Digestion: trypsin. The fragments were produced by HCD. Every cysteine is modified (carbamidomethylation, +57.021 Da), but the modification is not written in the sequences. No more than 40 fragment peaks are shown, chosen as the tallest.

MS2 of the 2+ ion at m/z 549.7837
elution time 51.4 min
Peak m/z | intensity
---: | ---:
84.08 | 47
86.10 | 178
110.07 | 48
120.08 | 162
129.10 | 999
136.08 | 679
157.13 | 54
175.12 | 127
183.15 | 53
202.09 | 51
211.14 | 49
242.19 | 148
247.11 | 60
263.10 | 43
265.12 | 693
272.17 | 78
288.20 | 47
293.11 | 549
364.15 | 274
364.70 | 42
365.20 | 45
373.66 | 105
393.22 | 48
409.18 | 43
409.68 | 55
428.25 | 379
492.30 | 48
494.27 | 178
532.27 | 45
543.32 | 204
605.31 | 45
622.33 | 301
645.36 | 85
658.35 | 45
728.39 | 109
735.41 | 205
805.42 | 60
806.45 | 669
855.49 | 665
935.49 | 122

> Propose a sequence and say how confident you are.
{"YEALQTFAR": "99%"}

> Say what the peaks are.
86.10 (L/I immonium) | 120.08 (F immonium) | 136.08 (Y immonium) | 175.12 (y1) | 265.12 (a2) | 293.11 (b2) | 364.15 (b3) | 393.22 (y3) | 494.27 (y4) | 605.31 (y5-NH3) | 622.33 (y5) | 735.41 (y6) | 806.45 (y7) | 935.49 (y8)

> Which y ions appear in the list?
y1, y3, y4, y5, y6, y7 and y8.

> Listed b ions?
b2 and b3.

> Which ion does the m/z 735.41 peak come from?
m/z 735.41 is labelled y6, which refers to the last 6 residues (LQTFAR), charge 1+.

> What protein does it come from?
Transcription factor MafG (MAFG, O15525), residues 111 to 119 (other genes whose proteins hold it: 1).